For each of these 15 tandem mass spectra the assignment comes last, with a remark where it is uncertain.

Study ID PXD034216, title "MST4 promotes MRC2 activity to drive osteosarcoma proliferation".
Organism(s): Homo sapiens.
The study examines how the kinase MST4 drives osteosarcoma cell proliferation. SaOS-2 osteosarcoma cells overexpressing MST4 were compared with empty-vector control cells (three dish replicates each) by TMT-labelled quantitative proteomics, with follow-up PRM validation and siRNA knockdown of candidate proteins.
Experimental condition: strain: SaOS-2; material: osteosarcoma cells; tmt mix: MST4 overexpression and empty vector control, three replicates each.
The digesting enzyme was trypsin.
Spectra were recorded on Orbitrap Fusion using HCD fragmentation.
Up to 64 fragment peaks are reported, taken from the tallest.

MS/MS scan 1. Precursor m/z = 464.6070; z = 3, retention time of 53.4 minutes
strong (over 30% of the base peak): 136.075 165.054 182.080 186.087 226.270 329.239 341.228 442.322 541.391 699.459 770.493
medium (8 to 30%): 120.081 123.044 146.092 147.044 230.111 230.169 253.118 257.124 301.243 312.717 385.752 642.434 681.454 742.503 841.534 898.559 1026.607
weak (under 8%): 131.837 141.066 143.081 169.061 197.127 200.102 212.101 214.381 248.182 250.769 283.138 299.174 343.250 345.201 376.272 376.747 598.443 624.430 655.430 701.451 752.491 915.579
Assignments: 182.08 -> y1 | 253.12 -> y2 | 329.24 -> b1 | 442.32 -> b2 | 541.39 -> b3 | 642.43 -> b4 | 699.46 -> b5 | 770.49 -> b6 | 841.53 -> b7 | 898.56 -> b8 | 1026.61 -> b9 | 624.43 -> b4-H2O | 681.45 -> b5-H2O | 752.49 -> b6-H2O | 301.24 -> a1 | 742.50 -> a6 | 143.08 -> AA internal | 186.09 -> GQ internal | 200.10 -> GAA internal | 212.10 -> TGA-H2O internal | 230.11 -> TGA internal | 257.12 -> AGQ internal | 136.08 -> imm. Y | 230.17 -> whole tag
Shortlist:
- [+229.1629]-VLVTGAAGQIAY (99%)
Modifications: a TMT 6/10/11-plex tag on the N-terminus; Calculated monoisotopic mass: 1390.8023 Da; Error: -2.2 ppm; Species: Homo sapiens; Stretches of unproven order: none

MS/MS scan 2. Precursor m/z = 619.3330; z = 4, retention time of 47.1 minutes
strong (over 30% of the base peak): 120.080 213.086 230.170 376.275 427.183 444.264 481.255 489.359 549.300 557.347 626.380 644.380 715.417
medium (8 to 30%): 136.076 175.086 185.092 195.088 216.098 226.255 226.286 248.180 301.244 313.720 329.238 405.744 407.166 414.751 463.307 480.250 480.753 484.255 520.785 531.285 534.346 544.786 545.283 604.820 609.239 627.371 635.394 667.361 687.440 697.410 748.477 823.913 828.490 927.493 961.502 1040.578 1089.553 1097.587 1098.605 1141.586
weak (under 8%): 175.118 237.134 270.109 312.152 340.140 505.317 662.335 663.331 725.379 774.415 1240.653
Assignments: 376.28 -> y1 | 489.36 -> y2 | 828.49 -> y4 | 414.75 -> y4^2 | 1040.58 -> y6 | 520.79 -> y6^2 | 1097.59 -> y7 | 549.30 -> y7^2 | 667.36 -> y9^2 | 774.42 -> y11^2 | 329.24 -> b1 | 444.26 -> b2 | 557.35 -> b3 | 644.38 -> b4 | 715.42 -> b5 | 927.49 -> b7 | 1141.59 -> b9 | 1240.65 -> b10 | 823.91 -> b14^2 | 697.41 -> b5-H2O | 301.24 -> a1 | 185.09 -> PD-CO internal | 195.09 -> HG internal | 213.09 -> PD internal | 237.13 -> VH internal | 270.11 -> GPD internal | 312.15 -> PDV internal | 340.14 -> W[+15.9949]H internal | 407.17 -> HGPD internal | 427.18 -> PDVD internal | 230.17 -> whole tag
Shortlist:
- [+229.1629]-VDISAPDVDVHGPDW[+15.9949]HLK[+229.1629] (70%)
- [+229.1629]-VDISAPDVDVHGPDWH[+15.9949]LK[+229.1629] (5%)
The site of the modification is ambiguous.

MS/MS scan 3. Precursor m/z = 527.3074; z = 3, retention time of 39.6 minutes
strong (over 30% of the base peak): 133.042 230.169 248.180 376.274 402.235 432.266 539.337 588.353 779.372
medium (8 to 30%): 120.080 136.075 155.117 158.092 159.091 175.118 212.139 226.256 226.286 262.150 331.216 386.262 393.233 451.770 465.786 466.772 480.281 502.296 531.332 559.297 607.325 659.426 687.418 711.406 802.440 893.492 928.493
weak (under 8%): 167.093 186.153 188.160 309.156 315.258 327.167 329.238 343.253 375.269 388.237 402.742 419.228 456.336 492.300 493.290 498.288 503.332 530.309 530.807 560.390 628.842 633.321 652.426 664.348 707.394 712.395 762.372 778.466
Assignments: 376.27 -> y1 | 539.34 -> y2 | 652.43 -> y3 | 778.47 -> y5 | 893.49 -> y6 | 331.22 -> b1 | 432.27 -> b2 | 531.33 -> b3 | 588.35 -> b4 | 687.42 -> b5 | 802.44 -> b6 | 928.49 -> b8 | 503.33 -> a3 | 659.43 -> a5 | 136.08 -> imm. Y | 230.17 -> whole tag
Shortlist:
- [+229.1629]-TTVGVDGS[-18.0106]LYK[+229.1629] (85%)
Modifications: a TMT 6/10/11-plex tag on the N-terminus, dehydration on S8 and a TMT 6/10/11-plex tag on K11; Calculated monoisotopic mass: 1578.9023 Da; Error: -1.2 ppm; Species: Homo sapiens; Stretches of unproven order: G7-S8

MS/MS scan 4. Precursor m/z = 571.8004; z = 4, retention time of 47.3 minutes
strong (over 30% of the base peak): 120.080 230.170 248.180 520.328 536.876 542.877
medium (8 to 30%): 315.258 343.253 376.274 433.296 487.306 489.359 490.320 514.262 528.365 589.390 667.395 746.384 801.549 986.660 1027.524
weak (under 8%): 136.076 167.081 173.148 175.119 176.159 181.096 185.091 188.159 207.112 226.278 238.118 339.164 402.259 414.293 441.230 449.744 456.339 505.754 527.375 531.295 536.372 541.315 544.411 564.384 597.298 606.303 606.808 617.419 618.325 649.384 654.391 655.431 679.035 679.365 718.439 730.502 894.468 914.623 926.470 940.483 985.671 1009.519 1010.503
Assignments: 376.27 -> y1 | 433.30 -> y2 | 520.33 -> y3 | 667.40 -> y4 | 402.26 -> b2 | 531.30 -> b3 | 618.33 -> b4 | 746.38 -> b5 | 926.47 -> b7 | 1027.52 -> b8 | 649.38 -> y4-H2O | 1009.52 -> b8-H2O | 1010.50 -> b8-NH3 | 120.08 -> imm. F | 230.17 -> whole tag
Shortlist:
- [+229.1629]-TAESQT[-18.0106]PTPSATSFFSGK[+229.1629] (45%)
- [+229.1629]-TAESQTPT[-18.0106]PSATSFFSGK[+229.1629] (40%)
The site of the modification is ambiguous.
Species: Homo sapiens

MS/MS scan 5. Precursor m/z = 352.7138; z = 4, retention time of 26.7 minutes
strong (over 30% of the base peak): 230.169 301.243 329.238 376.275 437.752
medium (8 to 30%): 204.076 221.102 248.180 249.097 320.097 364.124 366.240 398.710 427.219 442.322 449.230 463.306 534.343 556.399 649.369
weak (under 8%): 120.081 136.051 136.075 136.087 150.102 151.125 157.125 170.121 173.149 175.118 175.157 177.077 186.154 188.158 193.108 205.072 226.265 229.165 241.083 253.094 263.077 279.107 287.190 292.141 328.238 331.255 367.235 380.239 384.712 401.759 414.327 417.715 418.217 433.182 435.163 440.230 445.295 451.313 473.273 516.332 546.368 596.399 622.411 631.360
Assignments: 376.28 -> y1 | 463.31 -> y2 | 534.34 -> y3 | 649.37 -> y4 | 329.24 -> b1 | 442.32 -> b2 | 622.41 -> b4 | 380.24 -> b5^2 | 437.75 -> b6^2 | 473.27 -> b7^2 | 445.30 -> y2-H2O | 516.33 -> y3-H2O | 631.36 -> y4-H2O | 384.71 -> y5-H2O^2 | 301.24 -> a1 | 414.33 -> a2 | 193.11 -> T[-18.0106]H-CO internal | 221.10 -> T[-18.0106]H internal | 253.09 -> HD internal | 433.18 -> PT[-18.0106]HD internal | 230.17 -> whole tag
Shortlist:
- [+229.1629]-VLPT[-18.0106]HDASK[+229.1629] (75%)
- [+229.1629]-VLPTHD[-18.0106]ASK[+229.1629] (5%)
The site of the modification is ambiguous.

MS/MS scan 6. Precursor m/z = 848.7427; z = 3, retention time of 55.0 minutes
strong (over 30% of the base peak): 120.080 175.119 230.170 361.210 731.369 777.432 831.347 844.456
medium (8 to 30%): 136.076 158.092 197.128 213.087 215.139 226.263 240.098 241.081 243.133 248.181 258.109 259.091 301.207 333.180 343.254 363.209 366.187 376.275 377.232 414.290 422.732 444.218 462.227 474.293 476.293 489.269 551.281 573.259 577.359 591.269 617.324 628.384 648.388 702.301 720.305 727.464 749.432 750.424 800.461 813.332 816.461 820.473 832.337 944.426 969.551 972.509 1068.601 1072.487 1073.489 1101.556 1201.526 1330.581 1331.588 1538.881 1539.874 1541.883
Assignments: no ion series assigned
Shortlist: unidentified

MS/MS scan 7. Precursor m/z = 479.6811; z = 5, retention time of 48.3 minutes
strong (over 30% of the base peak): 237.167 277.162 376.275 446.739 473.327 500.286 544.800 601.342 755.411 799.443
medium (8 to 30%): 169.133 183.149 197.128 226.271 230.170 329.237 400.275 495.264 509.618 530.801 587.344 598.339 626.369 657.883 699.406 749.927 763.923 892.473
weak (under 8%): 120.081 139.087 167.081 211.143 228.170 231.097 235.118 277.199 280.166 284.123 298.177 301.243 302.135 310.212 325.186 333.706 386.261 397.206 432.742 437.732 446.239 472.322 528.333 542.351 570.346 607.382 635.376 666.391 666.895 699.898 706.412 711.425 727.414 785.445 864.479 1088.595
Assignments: 376.28 -> y1 | 473.33 -> y2 | 237.17 -> y2^2 | 329.24 -> b1 | 400.28 -> b2 | 626.37 -> b4 | 755.41 -> b5 | 892.47 -> b6 | 446.74 -> b6^2 | 495.26 -> b7^2 | 1088.60 -> b8 | 544.80 -> b8^2 | 601.34 -> b9^2 | 657.88 -> b10^2 | 699.41 -> b11^2 | 763.92 -> b12^2 | 799.44 -> b13^2 | 570.35 -> y3-NH3 | 437.73 -> b6-H2O^2 | 301.24 -> a1 | 727.41 -> a5 | 864.48 -> a6 | 169.13 -> PV-CO internal | 183.15 -> PL-CO internal | 197.13 -> PV internal | 211.14 -> PL internal | 235.12 -> HP internal | 284.12 -> T[-18.0106]EA internal | 310.21 -> PVL internal | 325.19 -> PLN internal | 397.21 -> LT[-18.0106]EA internal | 635.38 -> PVLLT[-18.0106]E internal | 230.17 -> whole tag
Shortlist:
- [+229.1629]-VAPEEHPVLLT[-18.0106]EAPLNPK[+229.1629] (85%)
- [+229.1629]-VAPEEHPVLLTE[-18.0106]APLNPK[+229.1629] (5%)
The site of the modification is ambiguous.
Modifications: a TMT 6/10/11-plex tag on the N-terminus, dehydration on T11 and a TMT 6/10/11-plex tag on K18; Calculated monoisotopic mass: 2393.3724 Da; Error: -1.4 ppm; Stretches of unproven order: P3-E4, P14-N16

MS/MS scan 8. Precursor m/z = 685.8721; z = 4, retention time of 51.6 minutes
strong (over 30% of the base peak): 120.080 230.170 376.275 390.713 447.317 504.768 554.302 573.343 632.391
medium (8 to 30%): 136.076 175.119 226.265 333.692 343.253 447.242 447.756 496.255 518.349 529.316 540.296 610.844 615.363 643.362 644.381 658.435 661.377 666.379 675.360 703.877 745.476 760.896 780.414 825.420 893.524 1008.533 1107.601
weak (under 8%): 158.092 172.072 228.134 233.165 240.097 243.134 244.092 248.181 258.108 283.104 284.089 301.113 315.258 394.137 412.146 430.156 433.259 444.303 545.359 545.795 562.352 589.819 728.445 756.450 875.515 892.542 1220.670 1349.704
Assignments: 376.28 -> y1 | 518.35 -> y3 | 632.39 -> y4 | 745.48 -> y5 | 892.54 -> y6 | 343.25 -> b1 | 529.32 -> b3 | 666.38 -> b4 | 333.69 -> b4^2 | 780.41 -> b5 | 390.71 -> b5^2 | 589.82 -> b8^2 | 615.36 -> y4-NH3 | 728.45 -> y5-NH3 | 875.52 -> y6-NH3 | 315.26 -> a1 | 172.07 -> GN internal | 228.13 -> NI internal | 240.10 -> EQ-H2O internal | 243.13 -> LE internal | 244.09 -> NE internal | 258.11 -> EQ internal | 283.10 -> EGN-H2O internal | 301.11 -> EGN internal | 430.16 -> EGNE internal | 120.08 -> imm. F | 230.17 -> whole tag
Shortlist:
- [+229.1629]-LGEHNIE[+57.0215]VLEGNEQFINAAK[+229.1629] (70%)

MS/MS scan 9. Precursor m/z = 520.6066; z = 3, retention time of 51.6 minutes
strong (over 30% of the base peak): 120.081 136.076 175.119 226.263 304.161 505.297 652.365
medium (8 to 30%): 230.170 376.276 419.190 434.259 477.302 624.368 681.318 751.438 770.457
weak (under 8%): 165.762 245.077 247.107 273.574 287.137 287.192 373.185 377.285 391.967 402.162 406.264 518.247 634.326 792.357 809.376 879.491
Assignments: 175.12 -> y1 | 304.16 -> y2 | 419.19 -> y3 | 681.32 -> y5 | 809.38 -> y6 | 287.19 -> b1 | 434.26 -> b2 | 505.30 -> b3 | 652.37 -> b4 | 751.44 -> b5 | 879.49 -> b6 | 287.14 -> y2-NH3 | 402.16 -> y3-NH3 | 792.36 -> y6-NH3 | 406.26 -> a2 | 477.30 -> a3 | 624.37 -> a4 | 245.08 -> N[+0.9840]E internal | 120.08 -> imm. F | 136.08 -> imm. Y | 230.17 -> whole tag
Shortlist:
- [+229.1629]-GFAFVQYVN[+0.9840]ER (99%)
Modifications: a TMT 6/10/11-plex tag on the N-terminus and deamidation on N9; Calculated monoisotopic mass: 1558.7983 Da; Error: -0.2 ppm; Species: Homo sapiens; Stretches of unproven order: Y7-V8

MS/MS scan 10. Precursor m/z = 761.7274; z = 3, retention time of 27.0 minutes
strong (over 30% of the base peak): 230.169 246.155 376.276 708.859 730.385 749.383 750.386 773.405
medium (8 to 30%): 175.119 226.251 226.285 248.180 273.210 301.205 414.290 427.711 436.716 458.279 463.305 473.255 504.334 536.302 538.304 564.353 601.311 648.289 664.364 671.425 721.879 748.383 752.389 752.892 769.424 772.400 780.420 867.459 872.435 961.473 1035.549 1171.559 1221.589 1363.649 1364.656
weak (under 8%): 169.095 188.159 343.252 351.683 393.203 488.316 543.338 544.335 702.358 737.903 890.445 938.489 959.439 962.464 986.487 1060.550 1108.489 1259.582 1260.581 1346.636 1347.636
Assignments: 376.28 -> y1 | 463.31 -> y2 | 564.35 -> y3 | 780.42 -> y5 | 867.46 -> y6 | 938.49 -> y7 | 1035.55 -> y8 | 473.26 -> b2 | 601.31 -> b3 | 702.36 -> b4 | 890.45 -> b6 | 961.47 -> b7 | 1060.55 -> b8 | 872.44 -> b6-H2O | 230.17 -> whole tag
Shortlist:
- [+229.1629]-QN[+0.9840]QTTSAVSTPASSETSK[+229.1629] (85%)
- [+229.1629]-Q[+0.9840]NQTTSAVSTPASSETSK[+229.1629] (10%)
The site of the modification is ambiguous.
Modifications: a TMT 6/10/11-plex tag on the N-terminus, deamidation on N2 and a TMT 6/10/11-plex tag on K18; Calculated monoisotopic mass: 2282.1643 Da; Error: -1.7 ppm; Species: Homo sapiens; Stretches of unproven order: Q1-N2, T5-S6, S9-T10, S14-E15

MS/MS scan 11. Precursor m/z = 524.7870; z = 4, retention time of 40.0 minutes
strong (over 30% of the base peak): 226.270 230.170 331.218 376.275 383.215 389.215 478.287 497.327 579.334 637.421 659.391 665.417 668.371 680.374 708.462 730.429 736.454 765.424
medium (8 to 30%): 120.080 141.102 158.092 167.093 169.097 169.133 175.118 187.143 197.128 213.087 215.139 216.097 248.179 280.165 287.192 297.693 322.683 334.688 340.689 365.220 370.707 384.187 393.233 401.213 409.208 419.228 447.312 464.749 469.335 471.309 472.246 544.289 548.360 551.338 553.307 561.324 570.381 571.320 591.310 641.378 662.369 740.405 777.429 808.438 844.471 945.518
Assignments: 376.28 -> y1 | 447.31 -> y2 | 548.36 -> y3 | 659.39 -> y4 | 730.43 -> y5 | 844.47 -> y6 | 945.52 -> y7 | 331.22 -> b1 | 478.29 -> b2 | 579.33 -> b3 | 680.37 -> b4 | 808.44 -> b5 | 641.38 -> y4-H2O | 464.75 -> y7-NH3^2 | 571.32 -> y9-H2O^2 | 561.32 -> b3-H2O | 662.37 -> b4-H2O | 551.34 -> a3 | 120.08 -> imm. F | 230.17 -> whole tag
Shortlist:
- [+229.1629]-TFTTQETITNAE[-18.0106]TAK[+229.1629] (80%)
- [+229.1629]-TFTTQETITNAET[-18.0106]AK[+229.1629] (10%)
The site of the modification is ambiguous.
Species: Homo sapiens

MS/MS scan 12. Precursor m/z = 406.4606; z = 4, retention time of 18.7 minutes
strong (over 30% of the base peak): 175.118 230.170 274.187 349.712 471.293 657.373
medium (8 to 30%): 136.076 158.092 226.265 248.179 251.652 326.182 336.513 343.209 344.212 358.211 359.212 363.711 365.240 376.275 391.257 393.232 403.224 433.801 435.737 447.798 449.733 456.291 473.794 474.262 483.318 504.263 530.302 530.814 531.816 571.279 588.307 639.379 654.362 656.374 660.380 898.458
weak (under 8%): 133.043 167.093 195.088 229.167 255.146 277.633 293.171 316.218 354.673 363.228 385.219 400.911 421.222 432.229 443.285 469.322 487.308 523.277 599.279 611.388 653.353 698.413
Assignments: 175.12 -> y1 | 274.19 -> y2 | 403.22 -> y3 | 474.26 -> y4 | 588.31 -> y5 | 393.23 -> b1 | 421.22 -> b5^2 | 898.46 -> b6 | 449.73 -> b6^2 | 158.09 -> y1-NH3 | 385.22 -> y3-H2O | 571.28 -> y5-NH3 | 354.67 -> y6-NH3^2 | 363.71 -> b4-H2O^2 | 365.24 -> a1 | 136.08 -> imm. Y | 230.17 -> whole tag
Shortlist:
- [+229.1629]-YHTIN[-17.0265]GHNAEVR (70%)

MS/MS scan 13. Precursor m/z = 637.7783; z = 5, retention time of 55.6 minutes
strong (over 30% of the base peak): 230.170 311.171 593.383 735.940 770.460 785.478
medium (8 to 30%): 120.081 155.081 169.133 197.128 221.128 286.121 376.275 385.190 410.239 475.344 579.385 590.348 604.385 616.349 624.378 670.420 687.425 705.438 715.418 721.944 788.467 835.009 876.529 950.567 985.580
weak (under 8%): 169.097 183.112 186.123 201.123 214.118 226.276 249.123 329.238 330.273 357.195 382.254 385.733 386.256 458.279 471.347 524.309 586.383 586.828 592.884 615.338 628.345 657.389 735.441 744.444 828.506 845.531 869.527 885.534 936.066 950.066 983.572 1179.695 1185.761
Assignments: 376.28 -> y1 | 475.34 -> y2 | 604.39 -> y3 | 705.44 -> y4 | 329.24 -> b1 | 458.28 -> b2 | 616.35 -> b4 | 715.42 -> b5 | 828.51 -> b6 | 1185.76 -> b7 | 593.38 -> b7^2 | 670.42 -> b9^2 | 735.94 -> b10^2 | 785.48 -> b11^2 | 835.01 -> b12^2 | 876.53 -> b13^2 | 950.07 -> b14^2 | 985.58 -> b15^2 | 687.43 -> y4-H2O | 788.47 -> y5-H2O | 155.08 -> PG internal | 169.10 -> AP internal | 169.13 -> PV-CO internal | 183.11 -> VT[-18.0106] internal | 186.12 -> VN-CO internal | 197.13 -> PV internal | 201.12 -> VT internal | 214.12 -> VN internal | 286.12 -> PGM internal | 311.17 -> PVN internal | 385.19 -> PGMV internal | 410.24 -> PVNV internal | 471.35 -> LK[+229.1629] internal | 120.08 -> imm. F | 230.17 -> whole tag | 950.57 -> b14^2+i
Shortlist:
- [+229.1629]-VETGVLK[+229.1629]PGMVVT[-18.0106]FAPVNVTTEVK[+229.1629] (40%)
- [+229.1629]-VETGVLK[+229.1629]PGMVVTFAPVNVT[-18.0106]TEVK[+229.1629] (30%)
- [+229.1629]-VETGVLK[+229.1629]PGMVVTFAPVNVTT[-18.0106]EVK[+229.1629] (20%)
The site of the modification is ambiguous.

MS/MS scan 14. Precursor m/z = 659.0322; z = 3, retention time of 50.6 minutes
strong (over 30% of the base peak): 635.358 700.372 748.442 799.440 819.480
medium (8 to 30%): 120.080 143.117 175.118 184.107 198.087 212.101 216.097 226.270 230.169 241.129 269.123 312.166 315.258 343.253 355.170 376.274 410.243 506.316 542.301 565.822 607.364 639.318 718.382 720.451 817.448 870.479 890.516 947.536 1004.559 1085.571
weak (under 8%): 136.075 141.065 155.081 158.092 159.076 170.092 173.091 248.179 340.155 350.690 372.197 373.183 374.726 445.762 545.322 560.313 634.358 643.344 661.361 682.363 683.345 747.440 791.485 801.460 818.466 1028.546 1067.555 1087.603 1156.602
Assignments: no ion series assigned
Shortlist: unknown

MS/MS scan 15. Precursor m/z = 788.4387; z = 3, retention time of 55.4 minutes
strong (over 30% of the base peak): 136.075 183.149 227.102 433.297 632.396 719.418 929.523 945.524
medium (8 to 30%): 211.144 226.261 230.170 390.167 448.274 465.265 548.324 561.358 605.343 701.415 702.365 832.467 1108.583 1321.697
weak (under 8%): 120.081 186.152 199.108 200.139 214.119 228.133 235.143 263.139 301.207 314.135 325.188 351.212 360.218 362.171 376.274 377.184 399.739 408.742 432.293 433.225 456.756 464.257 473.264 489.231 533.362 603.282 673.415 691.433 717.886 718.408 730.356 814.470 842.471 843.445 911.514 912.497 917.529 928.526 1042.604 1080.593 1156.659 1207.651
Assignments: 376.27 -> y1 | 433.30 -> y2 | 548.32 -> y3 | 605.34 -> y4 | 832.47 -> y6 | 929.52 -> y7 | 465.27 -> y7^2 | 1042.60 -> y8 | 1156.66 -> y9 | 301.21 -> b1 | 448.27 -> b2 | 561.36 -> b3 | 632.40 -> b4 | 945.52 -> b7 | 1108.58 -> b8 | 1207.65 -> b9 | 1321.70 -> b10 | 702.37 -> y5-NH3 | 912.50 -> y7-NH3 | 456.76 -> y7-NH3^2 | 701.42 -> b5-H2O | 533.36 -> a3 | 917.53 -> a7 | 1080.59 -> a8 | 183.15 -> LP-CO internal | 199.11 -> PE-CO internal | 200.14 -> NL-CO internal | 211.14 -> LP internal | 214.12 -> VN internal | 227.10 -> PE internal | 228.13 -> NL internal | 235.14 -> YV-CO internal | 263.14 -> YV internal | 314.14 -> SPE internal | 325.19 -> NLP internal | 390.17 -> PEY internal | 489.23 -> PEYV internal | 120.08 -> imm. F | 136.08 -> imm. Y | 230.17 -> whole tag
Shortlist:
- [+229.1629]-AFLASPEYVNLPINGN[+0.9840]GK[+229.1629] (99%)
Modifications: a TMT 6/10/11-plex tag on the N-terminus, deamidation on N16 and a TMT 6/10/11-plex tag on K18; Calculated monoisotopic mass: 2362.2938 Da; Error: +0.2 ppm; Species: Homo sapiens; Stretches of unproven order: S5-E7, I13-N14